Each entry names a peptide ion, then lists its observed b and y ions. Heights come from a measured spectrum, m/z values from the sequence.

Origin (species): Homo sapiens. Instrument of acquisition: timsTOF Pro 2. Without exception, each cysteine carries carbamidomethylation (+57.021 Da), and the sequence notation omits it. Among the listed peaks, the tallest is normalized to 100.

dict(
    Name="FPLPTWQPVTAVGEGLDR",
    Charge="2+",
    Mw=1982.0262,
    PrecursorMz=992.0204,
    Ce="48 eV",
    peak_mz=[358.213,455.265,460.251,646.315,870.451,917.469,1113.590,1241.648,1427.728,1528.775,1625.828],
    int=[35.7,45.9,48.7,23.2,100.0,44.9,39.5,35.1,52.4,23.8,48.1],
    annotation=["b3","b4","y4","y6","b7","y9","y11","y12","y13","y14","y15"]
)

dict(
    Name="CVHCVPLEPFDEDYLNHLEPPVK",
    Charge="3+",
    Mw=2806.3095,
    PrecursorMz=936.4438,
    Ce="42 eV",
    peak_mz=[397.165,433.704,440.287,557.196,605.335,656.264,866.401,906.944,933.515,995.444,1076.533,1126.068,1184.522,1206.083,1354.592],
    int=[71.9,97.3,75.1,47.6,44.3,72.4,62.2,48.1,27.6,31.9,100.0,65.4,45.4,48.1,36.2],
    annotation=["b3","b7++","y4","b4","y10++","b5","b7","y15++","y8","b8","y18++","y19++","b19++","y20++","b11"]
)

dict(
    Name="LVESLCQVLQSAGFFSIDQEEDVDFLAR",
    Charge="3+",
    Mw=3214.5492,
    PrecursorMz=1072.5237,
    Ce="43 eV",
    peak_mz=[359.240,621.336,830.408,835.431,929.476,964.473,1042.560,1093.516,1170.619,1221.575,1336.602,1337.626,1449.686],
    int=[77.4,38.3,76.5,82.6,87.0,100.0,93.1,44.3,32.2,44.3,56.5,44.3,20.0],
    annotation=["y3","y5","b7","y7","b8","y8","b9","y9","b10","y10","y11","y23++","y12"]
)

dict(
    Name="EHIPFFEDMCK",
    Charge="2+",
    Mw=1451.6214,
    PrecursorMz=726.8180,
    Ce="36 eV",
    peak_mz=[267.109,380.193,829.322,976.390,1073.443,1186.527],
    int=[32.1,100.0,33.3,28.3,58.3,26.2],
    annotation=["b2","b3","y6","y7","y8","y9"]
)